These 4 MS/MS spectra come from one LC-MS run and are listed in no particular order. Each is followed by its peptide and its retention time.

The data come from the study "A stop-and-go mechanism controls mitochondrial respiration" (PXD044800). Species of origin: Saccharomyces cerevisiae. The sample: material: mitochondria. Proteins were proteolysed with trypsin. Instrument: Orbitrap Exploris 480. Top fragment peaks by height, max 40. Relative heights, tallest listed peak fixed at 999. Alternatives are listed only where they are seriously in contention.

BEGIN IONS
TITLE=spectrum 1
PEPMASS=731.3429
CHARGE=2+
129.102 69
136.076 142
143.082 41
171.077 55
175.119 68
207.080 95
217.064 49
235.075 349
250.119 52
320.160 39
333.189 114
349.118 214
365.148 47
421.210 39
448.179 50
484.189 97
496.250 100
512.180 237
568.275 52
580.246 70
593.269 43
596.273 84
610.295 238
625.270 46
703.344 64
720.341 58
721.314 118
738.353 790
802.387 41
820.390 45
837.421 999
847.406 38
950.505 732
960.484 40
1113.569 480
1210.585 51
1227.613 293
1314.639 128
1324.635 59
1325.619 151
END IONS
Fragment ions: 136.076 is imm(Y), 171.077 is b2-CH4SO, 175.119 is y1, 207.080 is a2, 217.064 is b2-H2O, 235.075 is b2, 333.189 is y3, 349.118 is b3, 365.148 is int. SNY, 484.189 is a4, 496.250 is y4, 512.180 is b4, 593.269 is y5-NH3, 610.295 is y5, 625.270 is b5, 720.341 is y6-H2O, 738.353 is y6, 820.390 is y7-NH3, 837.421 is y7, 950.505 is y8, 1113.569 is y9, 1210.585 is y10-NH3, 1227.613 is y10, 1314.639 is y11
Plausible peptides:
  M(+15.99)SNYLVQNYGTR, probability 99%
Eluted at 75.5 min

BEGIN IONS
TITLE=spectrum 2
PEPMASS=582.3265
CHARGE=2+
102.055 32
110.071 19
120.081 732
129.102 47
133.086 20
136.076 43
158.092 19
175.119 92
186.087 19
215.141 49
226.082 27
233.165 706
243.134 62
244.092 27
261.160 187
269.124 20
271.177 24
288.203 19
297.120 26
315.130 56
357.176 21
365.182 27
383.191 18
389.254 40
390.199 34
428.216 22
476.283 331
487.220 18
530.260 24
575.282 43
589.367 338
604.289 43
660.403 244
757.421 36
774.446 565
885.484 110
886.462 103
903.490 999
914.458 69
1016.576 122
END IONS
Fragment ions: 102.055 is imm(E), 120.081 is imm(F), 158.092 is y1-NH3, 175.119 is y1, 186.087 is int. NA, 215.141 is int. TI, 226.082 is int. EN-H2O, 233.165 is a2, 243.134 is int. LE, 244.092 is int. EN, 261.160 is b2, 271.177 is y2-NH3, 288.203 is y2, 297.120 is int. ENA-H2O, 315.130 is int. ENA, 357.176 is int. LEN, 389.254 is y3, 390.199 is b3, 428.216 is int. LENA, 476.283 is y4, 487.220 is b4-NH3, 575.282 is b5, 589.367 is y5, 660.403 is y6, 757.421 is y7-NH3, 774.446 is y7, 885.484 is y8-H2O, 886.462 is y8-NH3, 903.490 is y8, 1016.576 is y9
Plausible peptides:
  FLENAISTIR, probability 99%
Eluted at 97.8 min

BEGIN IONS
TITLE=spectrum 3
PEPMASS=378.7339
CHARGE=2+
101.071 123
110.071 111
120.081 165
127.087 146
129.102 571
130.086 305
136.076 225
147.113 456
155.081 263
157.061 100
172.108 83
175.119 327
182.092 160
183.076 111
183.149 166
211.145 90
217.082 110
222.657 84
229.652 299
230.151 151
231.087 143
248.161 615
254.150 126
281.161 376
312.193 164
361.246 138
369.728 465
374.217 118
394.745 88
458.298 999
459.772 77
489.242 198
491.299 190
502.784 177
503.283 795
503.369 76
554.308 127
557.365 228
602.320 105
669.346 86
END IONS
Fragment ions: 101.071 is a1, 129.102 is y1-H2O, 130.086 is y1-NH3, 147.113 is y1, 172.108 is a2, 182.092 is b2-H2O, 183.076 is b2-NH3, 183.149 is int. PL-CO, 211.145 is int. PL, 229.652 is y4(2+), 230.151 is y2-H2O, 248.161 is y2, 281.161 is b3-H2O, 312.193 is int. PLT, 361.246 is y3, 369.728 is precursor-H2O(2+), 458.298 is y4, 491.299 is b5-H2O, 557.365 is y5
Plausible peptides:
  QAVPLTK, probability 99%
Eluted at 39.9 min

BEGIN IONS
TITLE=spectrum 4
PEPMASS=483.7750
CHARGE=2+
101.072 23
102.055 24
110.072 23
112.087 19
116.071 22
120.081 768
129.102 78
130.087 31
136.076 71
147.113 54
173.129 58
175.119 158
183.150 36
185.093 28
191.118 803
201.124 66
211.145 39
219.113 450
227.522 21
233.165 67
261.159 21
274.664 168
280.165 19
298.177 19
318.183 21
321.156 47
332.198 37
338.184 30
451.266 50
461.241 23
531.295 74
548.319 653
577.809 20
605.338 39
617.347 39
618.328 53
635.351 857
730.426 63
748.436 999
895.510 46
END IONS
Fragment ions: 112.087 is imm(R-NH3), 120.081 is imm(F), 136.076 is imm(Y), 173.129 is int. LS-CO, 175.119 is y1, 183.150 is int. PL-CO, 185.093 is int. SP, 191.118 is a2, 201.124 is int. LS, 211.145 is int. PL, 219.113 is b2, 233.165 is int. FL-CO, 261.159 is int. FL, 274.664 is y4(2+), 280.165 is int. LSP-H2O, 298.177 is int. LSP, 318.183 is y5(2+), 321.156 is y2-NH3, 332.198 is b3, 338.184 is y2, 451.266 is y3, 461.241 is int. SPLY, 531.295 is y4-NH3, 548.319 is y4, 617.347 is y5-H2O, 618.328 is y5-NH3, 635.351 is y5, 730.426 is y6-H2O, 748.436 is y6, 895.510 is y7
Plausible peptides:
  AFLSPLYR, probability 99%
Eluted at 101.5 min